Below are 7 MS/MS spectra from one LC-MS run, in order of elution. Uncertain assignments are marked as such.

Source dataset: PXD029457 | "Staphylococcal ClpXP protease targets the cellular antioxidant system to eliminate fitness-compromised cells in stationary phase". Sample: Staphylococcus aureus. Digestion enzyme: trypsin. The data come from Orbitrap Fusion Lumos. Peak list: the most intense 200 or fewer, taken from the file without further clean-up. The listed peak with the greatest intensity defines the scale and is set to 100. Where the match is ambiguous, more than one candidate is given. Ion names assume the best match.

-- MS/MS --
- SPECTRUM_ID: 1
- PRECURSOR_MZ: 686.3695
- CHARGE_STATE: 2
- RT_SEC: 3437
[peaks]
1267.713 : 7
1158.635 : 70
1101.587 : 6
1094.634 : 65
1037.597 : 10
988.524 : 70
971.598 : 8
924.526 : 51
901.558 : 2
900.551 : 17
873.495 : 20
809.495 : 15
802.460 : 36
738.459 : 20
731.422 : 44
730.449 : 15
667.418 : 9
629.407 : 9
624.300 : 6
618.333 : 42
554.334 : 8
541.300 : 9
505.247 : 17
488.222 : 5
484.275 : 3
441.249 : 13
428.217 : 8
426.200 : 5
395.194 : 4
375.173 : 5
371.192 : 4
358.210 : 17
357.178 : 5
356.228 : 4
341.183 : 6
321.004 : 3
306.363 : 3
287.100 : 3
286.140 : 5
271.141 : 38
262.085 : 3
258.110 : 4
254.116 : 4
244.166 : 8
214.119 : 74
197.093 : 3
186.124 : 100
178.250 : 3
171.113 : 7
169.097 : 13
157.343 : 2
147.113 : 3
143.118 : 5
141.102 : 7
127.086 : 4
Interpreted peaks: [(147.113, "y1 +K"), (244.166, "y2 +P"), (358.210, "y3 +N"), (505.247, "y4 +M[Oxidation]"), (618.333, "y5 +L"), (731.422, "y6 +I"), (802.460, "y7 +A"), (873.495, "y8 +A"), (988.524, "y9 +D"), (1101.587, "y10 +I"), (1158.635, "y11 +G"), (214.119, "b2 +NV"), (271.141, "b3 +G"), (341.183, "y3-NH3"), (441.249, "y4-CH4SO"), (488.222, "y4-NH3"), (554.334, "y5-CH4SO"), (667.418, "y6-CH4SO"), (738.459, "y7-CH4SO"), (809.495, "y8-CH4SO"), (924.526, "y9-CH4SO"), (1094.634, "y11-CH4SO"), (197.093, "b2-NH3"), (254.116, "b3-NH3"), (624.300, "b7-NH3"), (186.124, "a2"), (143.118, "internal-GI-CO"), (171.113, "internal-GI"), (258.110, "internal-DAA"), (262.085, "internal-M[Oxidation]N"), (286.140, "internal-GID"), (357.178, "internal-GIDA"), (371.192, "internal-IDAA"), (375.173, "internal-LM[Oxidation]N")]
Likeliest peptide: NVGIDAAILM[Oxidation]NPK (0.99)
Modifications: oxidation on M10 | Calculated mass: 1370.7228 Da | Mass error: +1.2 ppm | Residues the ladder does not order: N1-V2

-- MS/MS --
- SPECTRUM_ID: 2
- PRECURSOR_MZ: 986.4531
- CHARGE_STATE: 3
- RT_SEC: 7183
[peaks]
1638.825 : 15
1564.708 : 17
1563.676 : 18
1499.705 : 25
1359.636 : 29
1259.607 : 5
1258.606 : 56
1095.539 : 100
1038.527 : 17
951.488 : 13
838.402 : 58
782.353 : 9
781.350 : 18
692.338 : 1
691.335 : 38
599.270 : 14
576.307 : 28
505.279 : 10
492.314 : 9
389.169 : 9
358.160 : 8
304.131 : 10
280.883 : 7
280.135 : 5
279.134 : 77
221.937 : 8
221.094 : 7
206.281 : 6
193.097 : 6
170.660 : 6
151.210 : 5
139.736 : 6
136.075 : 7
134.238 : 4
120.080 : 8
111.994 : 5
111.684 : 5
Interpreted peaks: [(505.279, "y4"), (576.307, "y5 +A"), (691.335, "y6 +D"), (838.402, "y7 +F"), (951.488, "y8 +L"), (1038.527, "y9 +S"), (1095.539, "y10 +G"), (1258.606, "y11 +Y"), (1359.636, "y12 +T"), (221.094, "b2 +GY"), (1499.705, "y14-CH4SO"), (304.131, "b3-H2O"), (193.097, "a2"), (358.160, "internal-DEI"), (389.169, "internal-VSSD"), (120.080, "Imm-F"), (136.075, "Imm-Y"), (692.338, "y6 isotope"), (1259.607, "y11 isotope")]
Likeliest peptide: GYTEDEIVSSDVVGM[Oxidation]TYGSLFDATQTR (0.90)
Modifications: oxidation on M15 | Calculated mass: 2956.3284 Da | Mass error: +3.1 ppm | Residues the ladder does not order: G1-Y2, T3-M15, T24-R27

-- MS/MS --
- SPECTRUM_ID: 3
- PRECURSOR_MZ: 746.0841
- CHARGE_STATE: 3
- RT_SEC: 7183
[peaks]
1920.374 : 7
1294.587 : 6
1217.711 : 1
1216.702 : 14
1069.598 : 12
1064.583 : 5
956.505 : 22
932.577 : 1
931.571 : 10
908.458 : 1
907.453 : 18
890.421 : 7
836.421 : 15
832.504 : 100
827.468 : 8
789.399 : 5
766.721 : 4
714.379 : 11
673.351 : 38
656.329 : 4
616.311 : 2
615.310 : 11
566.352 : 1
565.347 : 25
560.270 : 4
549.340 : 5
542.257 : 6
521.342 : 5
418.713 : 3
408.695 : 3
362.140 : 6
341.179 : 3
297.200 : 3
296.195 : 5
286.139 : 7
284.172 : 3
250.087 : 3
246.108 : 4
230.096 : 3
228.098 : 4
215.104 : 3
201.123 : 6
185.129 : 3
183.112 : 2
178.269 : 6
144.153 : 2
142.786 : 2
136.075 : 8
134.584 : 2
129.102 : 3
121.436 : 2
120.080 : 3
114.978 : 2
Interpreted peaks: [(284.172, "y2 +HK"), (565.347, "y5 +PLA"), (832.504, "y8 +PGL"), (931.571, "y9 +V"), (1216.702, "y12 +GDI"), (246.108, "b2 +[Carbamidomethyl]-TS"), (560.270, "b5 +ISN"), (673.351, "b6 +I"), (836.421, "b7 +Y"), (907.453, "b8 +A"), (129.102, "y1-H2O"), (228.098, "b2-H2O"), (341.179, "b3-H2O"), (542.257, "b5-H2O"), (656.329, "b6-NH3"), (890.421, "b8-NH3"), (183.112, "internal-SI-H2O"), (185.129, "internal-AI"), (201.123, "internal-SI"), (286.139, "internal-IGD"), (549.340, "internal-PGLPLA"), (136.075, "Imm-Y"), (566.352, "y5 isotope"), (908.458, "b8 isotope"), (932.577, "y9 isotope"), (1217.711, "y12 isotope")]
Likeliest peptide: [Carbamidomethyl]-TSISNIYAIGDIVPGLPLAHK (0.75)

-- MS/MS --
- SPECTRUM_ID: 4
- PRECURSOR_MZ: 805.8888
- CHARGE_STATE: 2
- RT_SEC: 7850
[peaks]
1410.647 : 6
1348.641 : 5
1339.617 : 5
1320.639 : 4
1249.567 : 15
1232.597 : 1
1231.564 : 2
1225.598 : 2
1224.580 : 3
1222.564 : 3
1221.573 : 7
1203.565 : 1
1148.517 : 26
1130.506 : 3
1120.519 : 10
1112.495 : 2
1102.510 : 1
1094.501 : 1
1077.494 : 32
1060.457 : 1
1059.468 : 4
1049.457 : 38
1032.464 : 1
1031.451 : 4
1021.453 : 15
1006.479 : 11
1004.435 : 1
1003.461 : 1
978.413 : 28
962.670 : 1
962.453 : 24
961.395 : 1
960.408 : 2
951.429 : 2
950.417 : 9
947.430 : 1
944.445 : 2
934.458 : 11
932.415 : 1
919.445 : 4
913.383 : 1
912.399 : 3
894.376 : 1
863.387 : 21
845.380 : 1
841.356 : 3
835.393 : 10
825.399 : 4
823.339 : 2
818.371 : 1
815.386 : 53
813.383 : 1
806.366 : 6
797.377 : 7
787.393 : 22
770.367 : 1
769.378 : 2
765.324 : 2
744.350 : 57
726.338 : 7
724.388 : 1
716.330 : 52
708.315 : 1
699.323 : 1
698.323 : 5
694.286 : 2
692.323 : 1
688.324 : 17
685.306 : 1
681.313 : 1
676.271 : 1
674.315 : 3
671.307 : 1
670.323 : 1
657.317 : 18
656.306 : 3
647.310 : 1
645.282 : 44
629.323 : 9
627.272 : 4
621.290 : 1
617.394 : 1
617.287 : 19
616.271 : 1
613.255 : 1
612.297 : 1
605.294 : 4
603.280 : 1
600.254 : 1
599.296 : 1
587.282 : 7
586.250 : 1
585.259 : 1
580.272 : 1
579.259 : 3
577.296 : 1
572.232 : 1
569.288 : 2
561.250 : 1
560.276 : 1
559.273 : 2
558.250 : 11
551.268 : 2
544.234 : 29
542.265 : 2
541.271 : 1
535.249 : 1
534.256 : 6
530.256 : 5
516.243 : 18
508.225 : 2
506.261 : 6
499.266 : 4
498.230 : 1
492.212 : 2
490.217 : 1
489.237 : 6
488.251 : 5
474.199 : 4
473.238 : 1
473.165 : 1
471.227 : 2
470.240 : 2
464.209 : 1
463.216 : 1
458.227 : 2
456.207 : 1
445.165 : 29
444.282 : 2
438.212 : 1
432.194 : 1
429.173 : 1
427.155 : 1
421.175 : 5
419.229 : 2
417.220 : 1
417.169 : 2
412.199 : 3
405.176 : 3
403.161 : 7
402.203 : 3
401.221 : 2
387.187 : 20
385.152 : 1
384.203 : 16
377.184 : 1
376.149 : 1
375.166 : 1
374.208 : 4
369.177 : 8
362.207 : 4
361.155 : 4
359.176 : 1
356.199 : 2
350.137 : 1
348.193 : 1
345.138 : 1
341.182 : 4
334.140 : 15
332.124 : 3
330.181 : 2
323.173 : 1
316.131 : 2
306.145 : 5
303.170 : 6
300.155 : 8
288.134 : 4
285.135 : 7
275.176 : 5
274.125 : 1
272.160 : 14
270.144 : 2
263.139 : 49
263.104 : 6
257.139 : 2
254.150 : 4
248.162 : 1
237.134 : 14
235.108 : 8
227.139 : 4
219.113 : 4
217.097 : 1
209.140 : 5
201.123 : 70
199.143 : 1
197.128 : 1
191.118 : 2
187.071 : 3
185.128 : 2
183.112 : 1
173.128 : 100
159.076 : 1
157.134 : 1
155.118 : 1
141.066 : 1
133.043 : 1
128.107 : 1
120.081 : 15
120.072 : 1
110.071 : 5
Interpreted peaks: [(263.139, "y2 +PF"), (362.207, "y3 +V"), (499.266, "y4 +H"), (919.445, "y7 +LC[Carbamidomethyl]F"), (1006.479, "y8 +S"), (1224.580, "y10 +FA"), (1339.617, "y11 +D"), (1410.647, "y12 +A"), (201.123, "b2 +SL"), (272.160, "b3 +A"), (387.187, "b4 +D"), (534.256, "b5 +F"), (605.294, "b6 +A"), (692.323, "b7 +S"), (1249.567, "b11"), (1348.641, "b12 +V"), (530.256, "y9-H2O²⁺"), (183.112, "b2-H2O"), (254.150, "b3-H2O"), (369.177, "b4-H2O"), (516.243, "b5-H2O"), (587.282, "b6-H2O"), (674.315, "b7-H2O"), (787.393, "b8-H2O"), (947.430, "b9-H2O"), (1094.501, "b10-H2O"), (1231.564, "b11-H2O"), (173.128, "a2"), (506.261, "a5"), (577.296, "a6"), (1221.573, "a11"), (1320.639, "a12"), (797.377, "parent-NH3²⁺"), (288.134, "internal-FAS-H2O"), (300.155, "internal-LAD"), (306.145, "internal-FAS"), (334.140, "internal-ADF"), (361.155, "internal-SLC[Carbamidomethyl]"), (384.203, "internal-FHV"), (405.176, "internal-ADFA"), (419.229, "internal-FASL"), (432.194, "internal-ASLC[Carbamidomethyl]"), (445.165, "internal-C[Carbamidomethyl]FH"), (508.225, "internal-SLC[Carbamidomethyl]F"), (544.234, "internal-C[Carbamidomethyl]FHV"), (558.250, "internal-LC[Carbamidomethyl]FH"), (110.071, "Imm-H"), (120.081, "Imm-F"), (133.043, "Imm-C(cam)")]
Likeliest peptide: SLADFASLC[Carbamidomethyl]FHVPF (0.99)
Modifications: carbamidomethylation on C9 | Calculated mass: 1609.7599 Da | Mass error: +2.0 ppm | Residues the ladder does not order: S1-L2, L8-F10, P13-F14

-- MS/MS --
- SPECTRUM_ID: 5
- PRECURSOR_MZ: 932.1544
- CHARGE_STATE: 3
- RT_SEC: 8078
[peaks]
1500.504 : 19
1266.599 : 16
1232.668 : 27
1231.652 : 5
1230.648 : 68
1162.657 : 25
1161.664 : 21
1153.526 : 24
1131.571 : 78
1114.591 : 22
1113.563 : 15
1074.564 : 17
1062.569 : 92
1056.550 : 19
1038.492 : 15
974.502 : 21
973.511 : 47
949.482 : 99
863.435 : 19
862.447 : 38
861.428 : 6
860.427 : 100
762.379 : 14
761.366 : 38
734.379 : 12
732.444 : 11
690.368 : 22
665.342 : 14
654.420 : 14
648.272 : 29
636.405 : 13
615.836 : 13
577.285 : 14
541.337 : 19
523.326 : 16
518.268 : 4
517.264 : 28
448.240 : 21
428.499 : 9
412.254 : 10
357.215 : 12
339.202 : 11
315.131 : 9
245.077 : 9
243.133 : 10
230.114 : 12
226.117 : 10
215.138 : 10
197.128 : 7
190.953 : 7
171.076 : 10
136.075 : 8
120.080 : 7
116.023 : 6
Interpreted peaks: [(448.240, "y4"), (577.285, "y5 +E"), (690.368, "y6 +L"), (862.447, "y8 +TA"), (949.482, "y9 +S"), (1062.569, "y10 +L"), (1232.668, "y12 +AV"), (648.272, "b6"), (761.366, "b7 +L"), (860.427, "b8 +V"), (973.511, "b9 +L"), (1074.564, "b10 +T"), (1131.571, "b11 +G"), (1230.648, "b12 +V"), (615.836, "b12²⁺"), (1056.550, "b10-H2O"), (1113.563, "b11-H2O"), (197.128, "internal-LT-H2O"), (215.138, "internal-LT"), (243.133, "internal-LE"), (861.428, "b8 isotope"), (1231.652, "b12 isotope")]
Likeliest peptide: AN[Ammonia-loss]DINHLVLTGVSTSGAVLSTALESVDK (0.35); alternatively ANDIN[Ammonia-loss]HLVLTGVSTSGAVLSTALESVDK (0.35)

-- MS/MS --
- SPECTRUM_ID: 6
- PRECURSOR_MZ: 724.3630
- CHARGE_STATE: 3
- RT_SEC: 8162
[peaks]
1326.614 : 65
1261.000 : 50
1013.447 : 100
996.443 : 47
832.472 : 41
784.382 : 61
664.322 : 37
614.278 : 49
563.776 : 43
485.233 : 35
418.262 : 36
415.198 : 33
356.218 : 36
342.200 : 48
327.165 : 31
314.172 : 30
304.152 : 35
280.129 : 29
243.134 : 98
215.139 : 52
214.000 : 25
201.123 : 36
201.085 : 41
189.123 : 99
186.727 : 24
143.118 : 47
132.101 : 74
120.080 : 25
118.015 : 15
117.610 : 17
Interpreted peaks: [(132.101, "y1 +L"), (189.123, "y2 +G"), (304.152, "y3 +D"), (243.134, "b2 +IE"), (485.233, "b4 +NQ"), (614.278, "b5 +E"), (784.382, "b7 +GI"), (1013.447, "b9 +DN"), (1326.614, "b12 +IAE"), (215.139, "a2"), (201.085, "internal-AE"), (314.172, "internal-IAE"), (342.200, "internal-LEV"), (356.218, "internal-EIL")]
Likeliest peptide: IENQEGIDNIAEILEVSDGL (0.90)
Modifications: none | Calculated mass: 2170.0641 Da | Mass error: +1.4 ppm | Residues the ladder does not order: I1-E2, N3-Q4, G6-I7, D8-N9, I10-E12, I13-S17

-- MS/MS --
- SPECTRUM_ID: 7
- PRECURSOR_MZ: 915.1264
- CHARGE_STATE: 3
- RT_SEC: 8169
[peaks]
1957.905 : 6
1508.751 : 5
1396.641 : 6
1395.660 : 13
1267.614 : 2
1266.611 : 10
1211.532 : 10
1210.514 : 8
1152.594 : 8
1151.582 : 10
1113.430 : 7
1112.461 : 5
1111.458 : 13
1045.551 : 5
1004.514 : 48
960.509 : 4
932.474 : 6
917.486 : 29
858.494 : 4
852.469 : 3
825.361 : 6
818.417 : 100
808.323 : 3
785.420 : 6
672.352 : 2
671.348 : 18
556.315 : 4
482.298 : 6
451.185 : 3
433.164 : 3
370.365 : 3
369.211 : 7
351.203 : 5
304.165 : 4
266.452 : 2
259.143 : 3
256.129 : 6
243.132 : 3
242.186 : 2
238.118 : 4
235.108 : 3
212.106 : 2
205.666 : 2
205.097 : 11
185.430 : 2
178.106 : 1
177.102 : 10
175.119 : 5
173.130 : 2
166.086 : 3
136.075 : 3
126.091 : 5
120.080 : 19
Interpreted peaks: [(175.119, "y1 +R"), (556.315, "y5"), (671.348, "y6 +D"), (818.417, "y7 +F"), (917.486, "y8 +V"), (1004.514, "y9 +S"), (1151.582, "y10 +F"), (1266.611, "y11 +D"), (1395.660, "y12 +E"), (1508.751, "y13 +I"), (205.097, "b2 +GF"), (304.165, "b3 +V"), (177.102, "a2"), (235.108, "internal-FS"), (238.118, "internal-PAS-H2O"), (243.132, "internal-IE"), (256.129, "internal-PAS"), (369.211, "internal-PASL"), (451.185, "internal-STDF"), (482.298, "internal-PASLI"), (120.080, "Imm-F"), (178.106, "a2 isotope"), (672.352, "y6 isotope"), (1152.594, "y10 isotope"), (1267.614, "y11 isotope")]
Likeliest peptide: GFVPASLISTDFIEDFSVFDGQT[Dehydrated]IR (0.70); alternatively GFVPASLISTDFIEDFSVFD[Dehydrated]GQTIR (0.15)